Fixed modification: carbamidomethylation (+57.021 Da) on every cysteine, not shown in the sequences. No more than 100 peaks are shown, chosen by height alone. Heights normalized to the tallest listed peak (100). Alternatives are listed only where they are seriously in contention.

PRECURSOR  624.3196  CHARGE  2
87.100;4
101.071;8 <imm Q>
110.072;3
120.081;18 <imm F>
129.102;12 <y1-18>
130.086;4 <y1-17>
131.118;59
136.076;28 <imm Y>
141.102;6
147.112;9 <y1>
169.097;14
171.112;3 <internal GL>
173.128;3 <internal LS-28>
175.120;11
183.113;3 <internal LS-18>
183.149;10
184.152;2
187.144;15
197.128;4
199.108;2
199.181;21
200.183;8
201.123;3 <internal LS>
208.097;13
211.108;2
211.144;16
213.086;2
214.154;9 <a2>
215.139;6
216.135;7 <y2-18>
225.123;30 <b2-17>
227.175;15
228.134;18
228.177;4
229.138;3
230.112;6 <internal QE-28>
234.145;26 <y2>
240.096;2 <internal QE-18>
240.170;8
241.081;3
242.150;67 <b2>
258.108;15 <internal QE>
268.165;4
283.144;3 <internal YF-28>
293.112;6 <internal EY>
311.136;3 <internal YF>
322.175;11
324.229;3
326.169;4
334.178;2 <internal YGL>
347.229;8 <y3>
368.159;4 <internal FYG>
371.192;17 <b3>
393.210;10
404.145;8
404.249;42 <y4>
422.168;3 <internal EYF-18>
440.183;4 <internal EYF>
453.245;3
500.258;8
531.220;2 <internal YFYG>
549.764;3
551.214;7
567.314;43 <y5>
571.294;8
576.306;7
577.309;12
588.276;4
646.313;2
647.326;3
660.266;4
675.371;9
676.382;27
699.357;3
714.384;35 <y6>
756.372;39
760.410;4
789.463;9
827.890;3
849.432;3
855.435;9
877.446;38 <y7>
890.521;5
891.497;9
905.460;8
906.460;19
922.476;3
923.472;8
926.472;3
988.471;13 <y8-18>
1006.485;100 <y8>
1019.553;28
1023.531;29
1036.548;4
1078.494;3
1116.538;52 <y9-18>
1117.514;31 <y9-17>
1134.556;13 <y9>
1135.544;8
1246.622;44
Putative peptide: IQEYFYGLSK
Certainty: 99%
Modifications: none; Explained intensity: 52%; Cleavages seen: 9 of 9; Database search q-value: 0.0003; Observed mass: 1246.625 Da

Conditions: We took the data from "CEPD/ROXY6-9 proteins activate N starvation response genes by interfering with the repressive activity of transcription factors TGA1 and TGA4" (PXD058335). Sample from Arabidopsis thaliana. The sample: strain: Col-0; material: root; treatment: biotin 150 µM, 1 h; extract: streptavidin pull-down of biotinylated proteins. Enzyme used for proteolysis: trypsin. Acquisition instrument: Q Exactive HF. Fragment m/z values are singly charged equivalents where a charge could be assigned, and as recorded otherwise.